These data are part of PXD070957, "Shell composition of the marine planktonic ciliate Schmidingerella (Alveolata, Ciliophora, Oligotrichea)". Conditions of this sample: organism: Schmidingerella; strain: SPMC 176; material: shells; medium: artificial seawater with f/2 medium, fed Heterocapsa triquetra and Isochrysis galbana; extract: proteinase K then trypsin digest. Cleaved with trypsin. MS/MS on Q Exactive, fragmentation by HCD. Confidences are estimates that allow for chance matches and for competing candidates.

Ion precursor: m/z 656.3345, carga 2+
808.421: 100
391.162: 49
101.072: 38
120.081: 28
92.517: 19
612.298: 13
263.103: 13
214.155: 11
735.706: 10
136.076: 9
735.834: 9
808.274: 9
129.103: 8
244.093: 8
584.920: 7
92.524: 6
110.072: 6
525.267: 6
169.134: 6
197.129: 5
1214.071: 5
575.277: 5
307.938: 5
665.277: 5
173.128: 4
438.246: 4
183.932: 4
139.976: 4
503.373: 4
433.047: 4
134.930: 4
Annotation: 525.27 is y5+, 612.30 is y6+ +S, 808.42 is y8+ +PV, 263.10 is b2+ +FD, 391.16 is b3+ +Q, 129.10 is y1-H2O+, 169.13 is internal PV-CO, 197.13 is internal PV, 244.09 is internal DQ, 101.07 is imm Q, 120.08 is imm F
Interpretation: FDQIPVSSGFSK (90%)
Chemical formula: C60H90N14O19 | Theoretical neutral mass: 1310.6507 Da | Mass error: +2.9 ppm | Explained intensity: 67% | Backbone bonds with an ion: 5 of 11 | Measured neutral mass: 1310.654 Da | Order not shown by the fragments: F1-D2, P5-V6, S8-K12